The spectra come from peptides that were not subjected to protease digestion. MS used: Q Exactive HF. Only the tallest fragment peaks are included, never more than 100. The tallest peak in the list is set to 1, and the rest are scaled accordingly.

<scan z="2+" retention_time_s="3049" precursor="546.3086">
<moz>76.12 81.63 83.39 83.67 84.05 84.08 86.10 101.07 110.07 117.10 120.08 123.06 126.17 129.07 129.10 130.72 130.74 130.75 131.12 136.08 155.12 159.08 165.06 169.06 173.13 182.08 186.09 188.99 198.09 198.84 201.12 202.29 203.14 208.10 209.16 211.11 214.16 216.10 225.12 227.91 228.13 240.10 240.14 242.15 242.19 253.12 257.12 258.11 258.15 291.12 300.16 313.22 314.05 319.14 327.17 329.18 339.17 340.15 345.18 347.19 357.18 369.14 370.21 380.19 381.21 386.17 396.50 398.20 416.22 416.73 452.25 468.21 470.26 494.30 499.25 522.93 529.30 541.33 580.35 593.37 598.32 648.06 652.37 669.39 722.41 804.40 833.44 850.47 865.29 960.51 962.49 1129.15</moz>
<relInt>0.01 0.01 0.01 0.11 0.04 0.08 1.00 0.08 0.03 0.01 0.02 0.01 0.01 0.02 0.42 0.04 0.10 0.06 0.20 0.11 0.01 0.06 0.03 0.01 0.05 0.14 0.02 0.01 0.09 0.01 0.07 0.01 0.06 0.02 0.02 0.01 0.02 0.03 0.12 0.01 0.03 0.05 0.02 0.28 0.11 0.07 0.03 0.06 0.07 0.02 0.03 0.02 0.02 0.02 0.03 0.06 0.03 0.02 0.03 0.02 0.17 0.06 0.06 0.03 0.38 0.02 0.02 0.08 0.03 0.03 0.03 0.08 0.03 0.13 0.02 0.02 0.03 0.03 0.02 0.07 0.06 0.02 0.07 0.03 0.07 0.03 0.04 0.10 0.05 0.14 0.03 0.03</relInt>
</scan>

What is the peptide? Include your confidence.
#1 IQQEVIKAY (prob. 99%)

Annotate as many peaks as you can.
182.08 (y1), 253.12 (y2), 381.21 (y3), 494.30 (y4), 593.37 (y5), 722.41 (y6), 850.47 (y7), 242.15 (b2), 370.21 (b3), 499.25 (b4), 598.32 (b5), 833.44 (y7-17), 416.73 (y7-18^2), 960.51 (y8-18), 225.12 (b2-17), 214.16 (a2), 240.10 (internal QE-18), 242.19 (internal IK), 257.12 (internal QQ), 258.11 (internal QE), 313.22 (internal IKA), 339.17 (internal QEV-18), 357.18 (internal QEV), 386.17 (internal QQE), 470.26 (internal QEVI), 84.05 (immonium E-18), 84.08 (immonium K-17), 86.10 (immonium L/I), 101.07 (immonium Q), 136.08 (immonium Y)